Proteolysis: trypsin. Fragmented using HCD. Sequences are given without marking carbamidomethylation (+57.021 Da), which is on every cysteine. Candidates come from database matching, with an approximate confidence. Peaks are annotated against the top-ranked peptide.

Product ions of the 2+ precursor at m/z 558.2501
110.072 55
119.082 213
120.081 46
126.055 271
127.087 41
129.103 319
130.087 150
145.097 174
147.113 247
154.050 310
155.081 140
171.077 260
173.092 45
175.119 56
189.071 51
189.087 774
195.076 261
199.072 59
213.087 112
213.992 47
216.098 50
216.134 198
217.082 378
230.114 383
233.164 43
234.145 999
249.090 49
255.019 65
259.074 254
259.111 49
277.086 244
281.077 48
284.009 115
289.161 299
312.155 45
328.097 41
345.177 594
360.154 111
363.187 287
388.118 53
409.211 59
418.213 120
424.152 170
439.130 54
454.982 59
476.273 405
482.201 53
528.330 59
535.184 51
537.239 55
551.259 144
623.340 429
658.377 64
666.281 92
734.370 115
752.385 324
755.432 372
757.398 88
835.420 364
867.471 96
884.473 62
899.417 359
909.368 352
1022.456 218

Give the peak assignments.
147.113 y(1); 234.145 y(2); 363.187 y(3); 476.273 y(4); 623.340 y(5); 752.385 y(6); 899.417 y(7); 217.082 b(2); 129.103 y(1)-H2O; 130.087 y(1)-NH3; 216.134 y(2)-H2O; 345.177 y(3)-H2O; 734.370 y(6)-H2O; 835.420 y(7)-CH4SO; 199.072 b(2)-H2O; 189.087 a(2); 249.090 internal-EM[Oxidation]-CO; 259.074 internal-EM[Oxidation]-H2O; 277.086 internal-EM[Oxidation]; 424.152 internal-M[Oxidation]EF; 537.239 internal-M[Oxidation]EFI; 120.081 immonium F

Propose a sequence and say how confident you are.
1) SEM[Oxidation]EFIESK (prob. 99%)

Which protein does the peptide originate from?
Nuclear receptor corepressor 2 (NCOR2, Q9Y618), residues 98 to 106.

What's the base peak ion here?
The signal at m/z 234.145 is annotated y(2): the last 2 residues (SK), charge 1+.